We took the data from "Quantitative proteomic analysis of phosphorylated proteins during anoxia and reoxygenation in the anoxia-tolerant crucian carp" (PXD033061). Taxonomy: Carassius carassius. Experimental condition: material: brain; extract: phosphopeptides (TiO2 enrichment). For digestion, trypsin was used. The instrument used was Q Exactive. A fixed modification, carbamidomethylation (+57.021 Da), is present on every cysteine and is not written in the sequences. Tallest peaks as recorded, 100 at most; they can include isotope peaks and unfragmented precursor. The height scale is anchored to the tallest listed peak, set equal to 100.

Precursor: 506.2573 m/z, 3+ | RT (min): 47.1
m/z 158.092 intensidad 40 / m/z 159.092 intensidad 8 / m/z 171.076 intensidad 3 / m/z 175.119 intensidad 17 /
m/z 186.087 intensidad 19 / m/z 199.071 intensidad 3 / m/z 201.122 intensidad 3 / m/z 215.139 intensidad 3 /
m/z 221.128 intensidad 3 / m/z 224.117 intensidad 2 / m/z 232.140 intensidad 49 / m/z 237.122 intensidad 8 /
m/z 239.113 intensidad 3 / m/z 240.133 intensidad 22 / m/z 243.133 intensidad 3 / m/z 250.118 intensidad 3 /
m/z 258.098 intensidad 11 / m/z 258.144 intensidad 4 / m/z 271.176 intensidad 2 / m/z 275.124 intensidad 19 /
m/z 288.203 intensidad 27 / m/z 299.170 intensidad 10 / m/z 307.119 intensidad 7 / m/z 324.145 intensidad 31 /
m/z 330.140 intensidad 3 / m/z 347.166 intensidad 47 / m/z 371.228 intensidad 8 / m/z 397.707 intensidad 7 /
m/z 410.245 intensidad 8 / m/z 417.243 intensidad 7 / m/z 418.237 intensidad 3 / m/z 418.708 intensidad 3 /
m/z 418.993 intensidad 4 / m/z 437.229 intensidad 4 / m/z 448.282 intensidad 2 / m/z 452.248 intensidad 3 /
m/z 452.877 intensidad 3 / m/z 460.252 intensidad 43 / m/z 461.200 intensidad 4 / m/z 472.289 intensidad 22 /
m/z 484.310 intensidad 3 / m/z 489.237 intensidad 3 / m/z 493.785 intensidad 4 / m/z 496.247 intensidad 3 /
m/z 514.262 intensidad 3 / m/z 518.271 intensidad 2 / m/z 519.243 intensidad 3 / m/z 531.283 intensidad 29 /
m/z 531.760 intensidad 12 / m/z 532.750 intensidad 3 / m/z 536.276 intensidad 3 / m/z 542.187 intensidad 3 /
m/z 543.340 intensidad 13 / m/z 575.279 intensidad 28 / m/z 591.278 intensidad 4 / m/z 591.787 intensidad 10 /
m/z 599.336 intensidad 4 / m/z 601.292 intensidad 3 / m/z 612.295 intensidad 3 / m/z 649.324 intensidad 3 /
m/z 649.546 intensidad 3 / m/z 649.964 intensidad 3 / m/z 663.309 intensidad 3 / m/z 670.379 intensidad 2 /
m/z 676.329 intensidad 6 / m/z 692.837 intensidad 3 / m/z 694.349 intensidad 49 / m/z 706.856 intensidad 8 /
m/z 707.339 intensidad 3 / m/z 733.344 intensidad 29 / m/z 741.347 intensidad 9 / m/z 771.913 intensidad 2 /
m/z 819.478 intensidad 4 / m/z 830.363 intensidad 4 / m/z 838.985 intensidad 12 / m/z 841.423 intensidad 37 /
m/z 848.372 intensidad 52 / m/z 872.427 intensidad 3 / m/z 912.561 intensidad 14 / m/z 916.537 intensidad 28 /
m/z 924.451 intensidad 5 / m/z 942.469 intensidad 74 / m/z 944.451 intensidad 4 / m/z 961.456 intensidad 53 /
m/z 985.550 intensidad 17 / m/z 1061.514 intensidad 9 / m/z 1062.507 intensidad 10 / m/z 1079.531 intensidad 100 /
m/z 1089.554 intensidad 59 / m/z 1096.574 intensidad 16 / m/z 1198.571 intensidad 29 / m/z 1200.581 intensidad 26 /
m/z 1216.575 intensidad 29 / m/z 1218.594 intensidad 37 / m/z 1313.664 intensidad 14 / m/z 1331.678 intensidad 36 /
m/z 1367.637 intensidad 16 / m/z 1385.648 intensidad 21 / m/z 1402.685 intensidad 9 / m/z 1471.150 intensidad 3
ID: NAIEKLDGTDLN[Deamidated]GR [firm, 99%]
Elemental formula: C62H105N19O25
Monoisotopic mass: 1515.7529 Da
Intensity explained: 43%
Cleavages seen: 12 of 13
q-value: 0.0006
Neutral mass: 1515.750 Da
Order taken from the database: N1-A2
Ion assignments: 1089.554 is y10, 961.456 is y9, 848.372 is y8, 232.140 is y2, 347.166 is y3, 460.252 is y4, 158.092 is a2, 1218.594 is y11, 1331.678 is y12, 733.344 is y7, 575.279 is y5, 1200.581 is y11-H2O, 240.133 is int. EK-H2O, 186.087 is b2, 175.119 is y1, 1313.664 is y12-H2O, 299.170 is b3, 371.228 is int. IEK, 676.329 is y6, 830.363 is y8-H2O, 258.144 is int. EK, 484.310 is int. IEKL, 601.292 is y11-NH3++, 663.309 is b13-NH3++, 243.133 is int. IE, 215.139 is int. IE-CO, 330.140 is y3-NH3, 536.276 is y10-H2O++, 271.176 is a3